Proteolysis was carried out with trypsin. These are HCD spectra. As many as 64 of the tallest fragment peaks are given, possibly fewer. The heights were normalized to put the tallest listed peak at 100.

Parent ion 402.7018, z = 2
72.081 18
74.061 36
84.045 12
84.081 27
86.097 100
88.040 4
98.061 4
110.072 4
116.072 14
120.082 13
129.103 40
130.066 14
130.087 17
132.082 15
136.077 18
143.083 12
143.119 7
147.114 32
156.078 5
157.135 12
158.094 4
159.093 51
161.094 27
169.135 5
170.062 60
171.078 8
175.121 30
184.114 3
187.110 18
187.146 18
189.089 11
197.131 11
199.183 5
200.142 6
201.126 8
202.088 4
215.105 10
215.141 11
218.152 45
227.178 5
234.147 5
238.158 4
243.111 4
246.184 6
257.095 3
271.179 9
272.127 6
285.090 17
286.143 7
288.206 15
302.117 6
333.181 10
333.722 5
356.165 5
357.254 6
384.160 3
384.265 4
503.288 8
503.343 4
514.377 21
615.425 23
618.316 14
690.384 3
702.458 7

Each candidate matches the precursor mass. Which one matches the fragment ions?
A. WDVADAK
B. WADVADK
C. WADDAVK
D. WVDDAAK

Candidate A. The matched b and y ions number 6 for A, 3 for B, 3 for C and 3 for D.

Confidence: very high, 99%
Interpreted peaks: 72.081 [imm(V)] | 84.081 [imm(K-NH3)] | 88.040 [imm(D)] | 129.103 [y1-H2O] | 130.087 [y1-NH3] | 147.114 [y1] | 159.093 [imm(W)] | 200.142 [y2-H2O] | 201.126 [y2-NH3] | 218.152 [y2] | 286.143 [int(DVA)] | 302.117 [b2] | 333.181 [y3] | 503.288 [y5] | 618.316 [y6]